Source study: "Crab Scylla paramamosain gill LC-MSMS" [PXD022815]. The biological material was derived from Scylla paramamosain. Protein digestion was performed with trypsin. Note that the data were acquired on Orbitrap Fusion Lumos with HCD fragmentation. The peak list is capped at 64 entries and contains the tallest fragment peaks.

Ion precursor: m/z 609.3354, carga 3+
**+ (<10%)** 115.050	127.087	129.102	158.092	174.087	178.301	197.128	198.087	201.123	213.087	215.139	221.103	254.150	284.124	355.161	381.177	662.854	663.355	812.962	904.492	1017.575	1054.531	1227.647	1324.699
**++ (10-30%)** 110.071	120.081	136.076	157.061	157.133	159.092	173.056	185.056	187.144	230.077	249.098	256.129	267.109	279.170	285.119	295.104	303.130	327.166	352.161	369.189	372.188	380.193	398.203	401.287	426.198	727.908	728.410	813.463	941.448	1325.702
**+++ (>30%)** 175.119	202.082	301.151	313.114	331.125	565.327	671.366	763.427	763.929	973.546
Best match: SNVAIPDRPAFQELIR (confident)
Molecular formula: C81H132N24O24
Theoretical neutral mass: 1824.9846 Da
Error: -0.1 ppm
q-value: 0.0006
Neutral mass: 1824.984 Da
Peptide ends: one end was not made by the enzyme
Annotated peaks: 120.081 immonium F, 158.092 y1-NH3, 174.087 a2, 175.119 y1, 185.056 b2-NH3, 202.082 b2, 213.087 int(PD), 284.124 b3-NH3, 301.151 b3, 355.161 b4-NH3, 369.189 int(PDR), 372.188 b4, 401.287 y3, 565.327 y9 2+, 662.854 y11-NH3 2+, 663.355 y11-NH3 2+ iso1, 671.366 y11 2+, 727.908 y12 2+, 728.410 y12 2+ iso1, 763.427 y13 2+, 763.929 y13 2+ iso1, 812.962 y14 2+, 813.463 y14 2+ iso1, 973.546 y8, 1227.647 y10-NH3, 1324.699 y11-NH3, 1325.702 y11-NH3 iso1